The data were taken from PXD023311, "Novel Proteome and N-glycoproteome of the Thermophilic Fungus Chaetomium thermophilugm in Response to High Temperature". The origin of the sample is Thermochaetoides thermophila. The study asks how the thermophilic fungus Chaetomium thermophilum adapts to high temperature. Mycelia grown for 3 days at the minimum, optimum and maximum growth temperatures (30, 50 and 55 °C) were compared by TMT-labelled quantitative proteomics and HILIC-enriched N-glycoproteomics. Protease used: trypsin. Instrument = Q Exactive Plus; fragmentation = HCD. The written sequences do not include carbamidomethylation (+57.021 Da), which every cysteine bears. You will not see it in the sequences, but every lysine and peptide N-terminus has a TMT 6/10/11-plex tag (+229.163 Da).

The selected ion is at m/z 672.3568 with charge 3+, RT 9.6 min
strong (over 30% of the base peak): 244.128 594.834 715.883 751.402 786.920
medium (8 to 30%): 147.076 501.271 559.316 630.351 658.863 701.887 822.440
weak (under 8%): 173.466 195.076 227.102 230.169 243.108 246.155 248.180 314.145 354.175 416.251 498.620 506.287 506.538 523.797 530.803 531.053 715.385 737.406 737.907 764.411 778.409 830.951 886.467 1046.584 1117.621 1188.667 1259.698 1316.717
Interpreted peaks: y1 at 147.08 | y2 at 244.13 | b3²⁺ at 416.25 | b6 at 1046.58 | b6²⁺ at 523.80 | b7 at 1117.62 | b7²⁺ at 559.32 | b8 at 1188.67 | b8²⁺ at 594.83 | b9 at 1259.70 | b9²⁺ at 630.35 | b10 at 1316.72 | b10²⁺ at 658.86 | b11²⁺ at 715.88 | b12²⁺ at 751.40 | b13²⁺ at 786.92 | b14²⁺ at 822.44 | b15²⁺ at 886.47 | y2-NH3 at 227.10 | y3-H2O at 354.18 | b13-NH3²⁺ at 778.41 | internal-AGN at 243.11 | internal-AAGN at 314.15 | intact tag at 230.17
Match: KEDSGAAAAGNAAAQPQ [99%]
Precursor error: +0.0 ppm
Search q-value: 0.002
From protein: RRM domain-containing protein (CTHT_0034440, G0S6C7)
Taxon: Chaetomium thermophilum
Precursor neutral mass: 2014.049 Da
Peptide ends: one end was not made by the enzyme
Order taken from the database: K1-D3, S4-A6